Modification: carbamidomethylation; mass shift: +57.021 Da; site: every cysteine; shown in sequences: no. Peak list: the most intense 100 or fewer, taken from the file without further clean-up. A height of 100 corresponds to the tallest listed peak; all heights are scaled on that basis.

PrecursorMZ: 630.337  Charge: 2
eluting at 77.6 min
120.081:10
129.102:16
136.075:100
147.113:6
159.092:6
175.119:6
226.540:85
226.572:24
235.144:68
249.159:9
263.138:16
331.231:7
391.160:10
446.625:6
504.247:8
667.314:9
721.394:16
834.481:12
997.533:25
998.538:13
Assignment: YVYLDQFLAK
Estimated confidence: firm, 99%
Molecular formula: C62H90N12O16
Monoisotopic mass: 1258.6598 Da
Share of listed intensity explained: 68%
Backbone bonds with an ion: 5 of 9
Order not shown by the fragments: Y1-V2, D5-F7, L8-A9
Identified fragments: immonium Y = 136.075; a2 = 235.144; y8 = 997.533; b2 = 263.138; y1-H2O = 129.102; y6 = 721.394; y8 13C = 998.538; y7 = 834.481; immonium F = 120.081; int DQF = 391.160; int LDQF = 504.247; y3 = 331.231; y1 = 147.113

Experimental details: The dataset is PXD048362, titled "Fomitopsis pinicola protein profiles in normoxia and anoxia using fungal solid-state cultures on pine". The biological source of the sample is Fomitopsis pinicola. The digest was prepared with trypsin. The experiment used Orbitrap Exploris 480 as its mass spectrometer.